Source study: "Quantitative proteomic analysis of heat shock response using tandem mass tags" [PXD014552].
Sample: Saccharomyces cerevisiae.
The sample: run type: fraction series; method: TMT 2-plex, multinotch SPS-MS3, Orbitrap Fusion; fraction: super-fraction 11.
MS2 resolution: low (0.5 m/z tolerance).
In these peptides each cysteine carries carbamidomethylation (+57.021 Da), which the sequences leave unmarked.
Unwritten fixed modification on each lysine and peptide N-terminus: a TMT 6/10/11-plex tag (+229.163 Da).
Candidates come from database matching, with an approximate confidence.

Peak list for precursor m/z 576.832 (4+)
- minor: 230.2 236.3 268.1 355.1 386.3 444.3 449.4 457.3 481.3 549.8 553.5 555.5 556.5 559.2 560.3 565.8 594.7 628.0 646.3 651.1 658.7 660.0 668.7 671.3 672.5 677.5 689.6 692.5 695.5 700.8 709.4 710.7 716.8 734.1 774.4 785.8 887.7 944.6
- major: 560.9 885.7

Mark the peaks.
268.1 y4(2+); 709.4 y10(2+); 559.2 b3 +TID; 774.4 b5 +SQ; 672.5 b8(2+) +IVK; 885.7 b12(2+); 560.3 b3 13C

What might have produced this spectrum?
* TIDSQIVKPTIDGM[Oxidation]RR: 0.99